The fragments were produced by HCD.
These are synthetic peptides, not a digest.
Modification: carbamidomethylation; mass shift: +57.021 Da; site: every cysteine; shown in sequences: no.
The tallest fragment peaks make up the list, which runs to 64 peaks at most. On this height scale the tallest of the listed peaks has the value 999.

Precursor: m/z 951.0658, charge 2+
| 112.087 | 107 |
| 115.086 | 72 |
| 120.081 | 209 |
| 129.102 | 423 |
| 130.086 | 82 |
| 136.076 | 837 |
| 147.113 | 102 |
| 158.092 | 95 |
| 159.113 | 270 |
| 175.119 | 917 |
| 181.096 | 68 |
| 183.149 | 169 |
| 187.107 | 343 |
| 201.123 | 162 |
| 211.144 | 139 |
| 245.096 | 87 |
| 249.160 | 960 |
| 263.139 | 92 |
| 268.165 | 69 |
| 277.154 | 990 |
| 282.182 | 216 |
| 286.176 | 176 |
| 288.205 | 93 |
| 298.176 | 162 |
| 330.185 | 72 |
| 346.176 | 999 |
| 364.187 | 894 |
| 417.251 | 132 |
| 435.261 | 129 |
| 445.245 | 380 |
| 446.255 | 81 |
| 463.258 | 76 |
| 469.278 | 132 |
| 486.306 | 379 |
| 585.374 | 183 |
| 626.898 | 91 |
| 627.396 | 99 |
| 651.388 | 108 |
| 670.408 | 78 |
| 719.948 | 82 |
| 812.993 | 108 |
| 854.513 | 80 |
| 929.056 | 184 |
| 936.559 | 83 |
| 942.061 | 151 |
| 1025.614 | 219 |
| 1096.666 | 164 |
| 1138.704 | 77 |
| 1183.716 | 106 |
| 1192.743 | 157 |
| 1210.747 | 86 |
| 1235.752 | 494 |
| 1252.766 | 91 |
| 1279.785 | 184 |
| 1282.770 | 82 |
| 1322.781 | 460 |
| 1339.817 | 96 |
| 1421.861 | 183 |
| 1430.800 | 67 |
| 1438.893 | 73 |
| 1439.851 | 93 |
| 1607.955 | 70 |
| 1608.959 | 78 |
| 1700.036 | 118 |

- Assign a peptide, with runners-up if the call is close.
    YLSVVSPLSTLRVPTLR [very high, 99%]

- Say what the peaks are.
  - b3-H2O, 346.176
- b2, 277.154
- a2, 249.160
- y1, 175.119
- b3, 364.187
- immonium Y, 136.076
- y11-NH3, 1235.752
- y12-NH3, 1322.781
- b4-H2O, 445.245
- y4, 486.306
- int(SV), 187.107
- int(SV-CO), 159.113
- y9-NH3, 1025.614
- y13-NH3, 1421.861
- y5, 585.374
- int(SVV), 286.176
- int(PL-CO), 183.149
- int(SPL), 298.176
- int(LS), 201.123
- parent-H2O²⁺, 942.061
- int(PL), 211.144
- y4-NH3, 469.278
- a4, 435.261
- y15²⁺, 812.993
- immonium R-NH3, 112.087
- y11²⁺ isotope, 627.396
- y12, 1339.817
- y1-NH3, 158.092
- y2, 288.205
- y11, 1252.766
- y11²⁺, 626.898
- y13²⁺, 719.948
- y12²⁺, 670.408
- y15-NH3 isotope, 1608.959
- y10-NH3, 1138.704
- b4, 463.258
- y13, 1438.893
- y15-NH3, 1607.955
- int(SVV-H2O), 268.165

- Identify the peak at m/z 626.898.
  For m/z 626.898, the assignment is y11²⁺: the last 11 residues (PLSTLRVPTLR), charge 2+.

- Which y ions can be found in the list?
  y1, y2, y4, y5, y11, y12, y13 and y15.

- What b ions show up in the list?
  b2, b3 and b4.